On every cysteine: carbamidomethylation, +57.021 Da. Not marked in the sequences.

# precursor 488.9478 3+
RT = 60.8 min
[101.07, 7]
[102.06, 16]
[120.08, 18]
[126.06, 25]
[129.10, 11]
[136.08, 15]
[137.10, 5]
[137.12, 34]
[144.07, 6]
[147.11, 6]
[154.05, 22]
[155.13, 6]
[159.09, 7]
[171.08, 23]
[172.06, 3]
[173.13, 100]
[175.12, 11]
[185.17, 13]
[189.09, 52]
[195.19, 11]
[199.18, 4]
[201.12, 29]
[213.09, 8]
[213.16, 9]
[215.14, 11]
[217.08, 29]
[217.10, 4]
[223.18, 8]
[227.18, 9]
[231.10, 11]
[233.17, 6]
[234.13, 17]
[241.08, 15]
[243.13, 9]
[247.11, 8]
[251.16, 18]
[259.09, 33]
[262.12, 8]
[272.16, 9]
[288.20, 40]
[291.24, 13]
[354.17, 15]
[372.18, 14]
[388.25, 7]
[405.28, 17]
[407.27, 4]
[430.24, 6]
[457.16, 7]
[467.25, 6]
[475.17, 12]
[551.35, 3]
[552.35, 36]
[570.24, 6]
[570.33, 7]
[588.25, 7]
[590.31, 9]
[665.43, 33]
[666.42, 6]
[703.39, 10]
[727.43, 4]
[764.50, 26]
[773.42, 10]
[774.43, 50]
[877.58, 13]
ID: SEEELLVIFNK[Label:13C(6)15N(2)]K[Label:13C(6)15N(2)]
Match confidence: 99%
Elemental formula: C54[13C]12H109N11[15N]4O21
Monoisotopic mass: 1463.8206 Da
Matched intensity: 37%
Cleavages seen: 9 of 11
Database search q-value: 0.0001
Taxon: Homo sapiens
Precursor neutral mass: 1463.822 Da
Order not shown by the fragments: S1-E2
Peaks accounted for: 102.06: imm E, 120.08: imm F, 137.12: y1-H2O, 155.13: y1, 189.09: a2, 217.08: b2, 291.24: y2, 354.17: int(EEL-H2O), 372.18: int(EEL), 388.25: y3-NH3, 405.28: y3, 457.16: b4-H2O, 475.17: b4, 551.35: y9-H2O^2, 552.35: y4, 570.24: b5-H2O, 588.25: b5, 665.43: y5, 764.50: y6, 877.58: y7

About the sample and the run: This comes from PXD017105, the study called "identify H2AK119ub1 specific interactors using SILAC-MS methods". This one is from Homo sapiens. The sample: strain: HEK293T; material: nuclear extract pull-down; extract: mononucleosome pull-down, in-gel digest; bait: H2AK119ub1 mononucleosome and unmodified H2A mononucleosome mixed. Enzyme: trypsin. Peptides were fragmented with HCD and the spectra were recorded on Q Exactive.